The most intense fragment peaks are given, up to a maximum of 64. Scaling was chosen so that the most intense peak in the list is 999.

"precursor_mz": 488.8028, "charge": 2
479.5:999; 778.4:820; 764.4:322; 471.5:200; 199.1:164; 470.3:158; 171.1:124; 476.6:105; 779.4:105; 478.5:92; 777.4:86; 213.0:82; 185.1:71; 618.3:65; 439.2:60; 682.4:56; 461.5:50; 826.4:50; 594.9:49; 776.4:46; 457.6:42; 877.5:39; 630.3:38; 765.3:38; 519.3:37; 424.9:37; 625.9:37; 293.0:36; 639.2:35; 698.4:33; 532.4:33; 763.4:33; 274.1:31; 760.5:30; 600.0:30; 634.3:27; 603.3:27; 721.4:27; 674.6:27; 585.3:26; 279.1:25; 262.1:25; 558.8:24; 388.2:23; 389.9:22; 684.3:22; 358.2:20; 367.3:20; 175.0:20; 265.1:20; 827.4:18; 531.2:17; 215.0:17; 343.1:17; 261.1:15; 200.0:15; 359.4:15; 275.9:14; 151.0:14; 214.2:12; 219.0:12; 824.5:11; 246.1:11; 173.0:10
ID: VVGSELIQK[Label:2H(4)]
Match confidence: secure
Molecular formula: C43H73[2H]4N11O14 | Calculated mass: 975.5903 Da | Precursor error: +0.8 ppm | Explained intensity: 53% | Bond coverage: 7 of 8 | Protein's organism: Homo sapiens | Observed mass: 975.591 Da
Fragment matches:
479.5  precursor-H2O²⁺
778.4  y7
199.1  b2
171.1  a2
779.4  y7+i
826.4  b8
877.5  y8
698.4  b7
760.5  y7-H2O
634.3  y5
721.4  y6
585.3  b6
279.1  y2
262.1  y2-NH3
827.4  b8+i

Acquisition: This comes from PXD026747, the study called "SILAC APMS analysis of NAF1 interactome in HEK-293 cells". The sample originates from Homo sapiens. Sample details: strain: Flp-In T-REx 293; material: cells; time: 3 h induction. Digestion of the proteins employed trypsin. The mass spectrometer was LTQ Orbitrap Elite. Expect fragment mass errors of up to 0.5 m/z.